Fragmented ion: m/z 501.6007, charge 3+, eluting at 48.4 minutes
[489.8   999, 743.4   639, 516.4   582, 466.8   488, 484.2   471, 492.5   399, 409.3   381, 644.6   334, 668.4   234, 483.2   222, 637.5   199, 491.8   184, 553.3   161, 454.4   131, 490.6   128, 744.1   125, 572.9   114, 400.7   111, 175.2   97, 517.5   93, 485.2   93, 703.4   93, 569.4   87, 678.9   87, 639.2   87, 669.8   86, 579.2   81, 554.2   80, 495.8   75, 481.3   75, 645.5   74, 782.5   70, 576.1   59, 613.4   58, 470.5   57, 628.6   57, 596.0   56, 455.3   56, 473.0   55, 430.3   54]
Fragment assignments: 703.4 y5 | 409.3 y6^2 | 466.8 y7^2 | 516.4 y8^2 | 572.9 y9^2 | 637.5 y10^2 | 454.4 b4-18 | 553.3 b5-18 | 782.5 b7-18 | 613.4 b10-18^2 | 669.8 b11-18^2 | 678.9 b11^2 or y11-18^2 | 495.8 precursor-18^3
Call: QTEIVDNWEKLK 99%
Modifications: none
Formula: C67H107N17O22
Precursor error: +1.7 ppm
Cleavages seen: 6 of 11
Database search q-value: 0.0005
Protein match: Spectrin alpha chain (CGI_10025721, K1R401)
Position in protein: 349-360
Neutral mass: 1501.780 Da
Order not shown by the fragments: Q1-T2, W8-K12

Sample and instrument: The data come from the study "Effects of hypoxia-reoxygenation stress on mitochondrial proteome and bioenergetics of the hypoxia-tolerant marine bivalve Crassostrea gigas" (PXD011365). Sample source (organism): Magallana gigas. Sample conditions: material: gill mitochondria. The protease used was trypsin. Frag. method: CID. Fragment tolerance: 0.5 m/z.